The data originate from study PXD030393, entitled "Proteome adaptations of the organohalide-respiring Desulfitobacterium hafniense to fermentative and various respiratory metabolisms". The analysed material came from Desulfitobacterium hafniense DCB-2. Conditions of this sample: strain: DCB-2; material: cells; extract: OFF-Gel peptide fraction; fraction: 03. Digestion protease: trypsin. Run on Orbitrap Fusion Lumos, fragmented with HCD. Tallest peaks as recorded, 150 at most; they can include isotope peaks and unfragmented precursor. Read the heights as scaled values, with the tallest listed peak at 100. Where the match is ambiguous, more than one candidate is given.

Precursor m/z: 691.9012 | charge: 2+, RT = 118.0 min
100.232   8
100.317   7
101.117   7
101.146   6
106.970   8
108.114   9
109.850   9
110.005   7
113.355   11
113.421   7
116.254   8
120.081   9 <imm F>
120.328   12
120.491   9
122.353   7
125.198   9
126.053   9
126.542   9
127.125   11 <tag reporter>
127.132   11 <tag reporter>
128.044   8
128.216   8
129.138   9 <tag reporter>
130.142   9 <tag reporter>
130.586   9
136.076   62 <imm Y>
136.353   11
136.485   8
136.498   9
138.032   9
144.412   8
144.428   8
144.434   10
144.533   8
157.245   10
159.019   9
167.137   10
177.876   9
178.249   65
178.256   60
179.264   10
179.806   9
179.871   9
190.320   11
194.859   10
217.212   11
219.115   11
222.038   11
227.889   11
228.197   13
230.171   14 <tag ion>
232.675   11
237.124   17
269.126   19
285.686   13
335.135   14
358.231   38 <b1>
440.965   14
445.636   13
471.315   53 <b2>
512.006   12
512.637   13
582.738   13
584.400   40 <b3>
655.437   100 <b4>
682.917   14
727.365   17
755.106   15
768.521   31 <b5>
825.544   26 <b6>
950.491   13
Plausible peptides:
1. [TMT6plex]-QIIALGQTYF: 0.98
Molecular formula: C63[13C]4H104N13[15N]O17
Calculated mass: 1381.7808 Da
Precursor mass error: +5.1 ppm
Share of listed intensity explained: 37%
Observed mass: 1381.788 Da
Peptide ends: one end was not made by the enzyme